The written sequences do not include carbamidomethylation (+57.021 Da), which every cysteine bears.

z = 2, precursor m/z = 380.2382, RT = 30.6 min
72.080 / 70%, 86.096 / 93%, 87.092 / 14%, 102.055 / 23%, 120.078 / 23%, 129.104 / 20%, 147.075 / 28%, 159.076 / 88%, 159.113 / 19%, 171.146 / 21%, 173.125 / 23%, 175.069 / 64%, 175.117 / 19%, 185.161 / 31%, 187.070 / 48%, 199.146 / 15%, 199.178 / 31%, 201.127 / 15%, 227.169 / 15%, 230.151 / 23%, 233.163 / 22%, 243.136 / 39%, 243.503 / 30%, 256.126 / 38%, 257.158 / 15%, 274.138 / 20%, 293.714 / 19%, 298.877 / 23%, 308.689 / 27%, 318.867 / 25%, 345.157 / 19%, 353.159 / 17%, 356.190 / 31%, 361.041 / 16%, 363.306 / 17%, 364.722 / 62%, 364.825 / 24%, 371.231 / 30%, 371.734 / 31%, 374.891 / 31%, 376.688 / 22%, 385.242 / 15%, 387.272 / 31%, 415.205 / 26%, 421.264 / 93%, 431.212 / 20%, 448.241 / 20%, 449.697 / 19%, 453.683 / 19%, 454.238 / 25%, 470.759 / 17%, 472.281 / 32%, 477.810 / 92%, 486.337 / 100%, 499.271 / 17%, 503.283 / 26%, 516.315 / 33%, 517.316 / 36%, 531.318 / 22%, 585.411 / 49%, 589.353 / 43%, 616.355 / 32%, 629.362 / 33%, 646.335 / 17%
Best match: SSVVVLR
Estimated probability: 60%
Also possible: TTAVLVR (confidence 35%)
Neutral mass: 758.462 Da
Fragment matches, taking the likeliest candidate:
  72.080 immonium V
  86.096 immonium L/I
  147.075 a2
  175.069 b2
  175.117 y1
  256.126 b3-H2O
  274.138 b3
  371.231 prec-H2O²⁺
  385.242 int(SVVV)
  387.272 y3
  472.281 b5
  486.337 y4
  585.411 y5

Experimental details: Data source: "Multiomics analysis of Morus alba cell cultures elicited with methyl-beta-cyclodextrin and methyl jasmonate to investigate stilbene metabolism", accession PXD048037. Species sampled: Morus alba. The sample: material: suspension culture cells; extract: total protein, phenol extraction, tryptic digest; time: 24 h. The digesting enzyme was trypsin. Setup: 6550 iFunnel Q-TOF LC/MS, CID.